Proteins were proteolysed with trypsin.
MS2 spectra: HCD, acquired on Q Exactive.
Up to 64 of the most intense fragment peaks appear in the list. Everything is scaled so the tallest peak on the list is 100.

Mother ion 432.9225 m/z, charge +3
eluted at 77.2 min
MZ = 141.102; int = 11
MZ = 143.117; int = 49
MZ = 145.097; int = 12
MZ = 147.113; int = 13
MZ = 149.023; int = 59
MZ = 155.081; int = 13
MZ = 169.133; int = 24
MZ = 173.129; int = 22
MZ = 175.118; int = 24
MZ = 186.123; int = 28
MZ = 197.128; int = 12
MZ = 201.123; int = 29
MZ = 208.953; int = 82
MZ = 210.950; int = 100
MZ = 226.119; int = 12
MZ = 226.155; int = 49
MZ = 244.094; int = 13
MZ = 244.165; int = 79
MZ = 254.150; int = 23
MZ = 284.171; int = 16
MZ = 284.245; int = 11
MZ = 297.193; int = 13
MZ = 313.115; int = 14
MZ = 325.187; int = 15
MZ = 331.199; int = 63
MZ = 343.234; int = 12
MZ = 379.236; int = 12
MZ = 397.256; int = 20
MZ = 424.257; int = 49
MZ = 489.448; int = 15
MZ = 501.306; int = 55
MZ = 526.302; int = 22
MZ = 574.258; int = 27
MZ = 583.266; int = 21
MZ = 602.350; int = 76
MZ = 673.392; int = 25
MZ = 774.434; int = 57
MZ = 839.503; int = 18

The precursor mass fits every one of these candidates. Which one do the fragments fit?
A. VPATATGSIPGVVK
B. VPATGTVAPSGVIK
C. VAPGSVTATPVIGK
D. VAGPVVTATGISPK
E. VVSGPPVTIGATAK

Answer: D
Ion matches (b and y): 3 for A, 2 for B, 2 for C, 9 for D and 2 for E.

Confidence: almost certain
Fragment ions:
143.117  a2
147.113  y1
155.081  internal GP
169.133  internal PV-CO
173.129  internal VT-CO
197.128  internal PV
201.123  internal VT
226.119  internal AGP
226.155  y2-H2O
244.165  y2
254.150  internal GPV
297.193  a4
325.187  b4
331.199  y3
424.257  b5
501.306  y5
602.350  y6
673.392  y7
774.434  y8